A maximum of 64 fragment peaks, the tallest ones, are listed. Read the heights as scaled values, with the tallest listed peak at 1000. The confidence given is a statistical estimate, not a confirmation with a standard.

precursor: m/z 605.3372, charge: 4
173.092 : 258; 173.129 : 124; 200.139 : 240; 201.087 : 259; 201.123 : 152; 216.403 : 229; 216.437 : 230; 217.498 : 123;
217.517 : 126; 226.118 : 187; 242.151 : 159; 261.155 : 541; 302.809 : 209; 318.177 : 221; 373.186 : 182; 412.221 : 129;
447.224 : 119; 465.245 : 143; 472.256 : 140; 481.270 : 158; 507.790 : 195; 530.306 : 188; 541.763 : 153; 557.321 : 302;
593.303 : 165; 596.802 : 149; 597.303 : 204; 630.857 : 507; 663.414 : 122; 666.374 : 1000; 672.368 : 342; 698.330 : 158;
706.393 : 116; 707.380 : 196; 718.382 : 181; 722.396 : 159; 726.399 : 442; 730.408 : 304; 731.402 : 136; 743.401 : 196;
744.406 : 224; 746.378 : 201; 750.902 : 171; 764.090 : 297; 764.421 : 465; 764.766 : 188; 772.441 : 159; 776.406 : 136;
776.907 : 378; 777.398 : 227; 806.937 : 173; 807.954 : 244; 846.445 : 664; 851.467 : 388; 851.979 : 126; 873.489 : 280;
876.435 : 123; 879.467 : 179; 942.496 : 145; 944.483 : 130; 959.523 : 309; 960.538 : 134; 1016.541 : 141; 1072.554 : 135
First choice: GALYRIGDLQAFVGRDAGGIAGLK
Confidence in the match: fairly confident, 90%
Formula: C108H176N32O31 | Calculated mass: 2417.3179 Da | Mass error: +0.7 ppm | Matched intensity: 34% | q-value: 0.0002 | Protein match: Amino acid transporter heavy chain SLC3A2 (Slc3a2, P10852) | Residues: 115-138 | Residues whose order the peaks leave open: G1-A2, Y4-D8, R15-K24
Ion assignments:
242.151 b3
507.790 y11^2
557.321 y12^2
630.857 y13^2
666.374 y14^2
722.396 b14-H2O^2
726.399 y21^3
730.408 y15^2
731.402 b14^2
764.090 y22^3
764.421 y22^3 iso1
846.445 b8
942.496 b9-NH3
959.523 b9

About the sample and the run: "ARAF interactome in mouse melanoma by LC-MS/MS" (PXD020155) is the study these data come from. Sample: Mus musculus. Recorded for this sample: strain: NRAS-mutated mouse melanoma cells; material: cultured melanoma cells; medium: HAM F-12 with 10% fetal bovine serum; extract: anti-ARAF immunoprecipitation, on-bead tryptic digest. The peptides come from proteins digested with trypsin. Instrument used: Q Exactive HF-X. Fragmentation used: HCD.